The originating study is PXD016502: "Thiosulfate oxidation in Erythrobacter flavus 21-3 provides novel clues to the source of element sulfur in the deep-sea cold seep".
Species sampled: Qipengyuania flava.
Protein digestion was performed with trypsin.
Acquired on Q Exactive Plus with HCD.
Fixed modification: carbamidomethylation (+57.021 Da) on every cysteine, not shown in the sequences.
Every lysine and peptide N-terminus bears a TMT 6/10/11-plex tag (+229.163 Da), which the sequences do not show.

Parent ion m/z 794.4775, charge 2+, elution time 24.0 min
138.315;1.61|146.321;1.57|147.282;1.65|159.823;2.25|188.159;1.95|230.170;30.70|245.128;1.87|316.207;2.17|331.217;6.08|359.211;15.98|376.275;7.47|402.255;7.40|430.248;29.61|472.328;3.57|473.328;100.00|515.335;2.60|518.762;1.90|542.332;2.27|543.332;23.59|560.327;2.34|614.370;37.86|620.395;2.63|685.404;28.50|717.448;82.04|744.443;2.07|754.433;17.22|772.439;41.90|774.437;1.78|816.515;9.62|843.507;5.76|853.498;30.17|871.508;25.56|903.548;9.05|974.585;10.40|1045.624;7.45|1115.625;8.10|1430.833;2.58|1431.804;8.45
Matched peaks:
  376.275 y1 +K
  473.328 y2 +P
  620.395 y3 +F
  717.448 y4 +P
  816.515 y5 +V
  903.548 y6 +S
  974.585 y7 +A
  1045.624 y8 +A
  359.211 b1 +E
  430.248 b2 +A
  543.332 b3 +L
  614.370 b4 +A
  685.404 b5 +A
  772.439 b6 +S
  871.508 b7 +V
  1115.625 b9 +PF
  754.433 b6-H2O
  853.498 b7-H2O
  331.217 a1
  402.255 a2
  515.335 a3
  744.443 a6
  843.507 a7
  245.128 PF internal
  230.170 tag ion
Matches:
* EALAASVPFPK	99%
Modified residues: only the fixed ones | Molecular formula: C69[13C]8H124N14[15N]2O19 | Measured neutral mass: 1586.940 Da | Residues the ladder does not order: none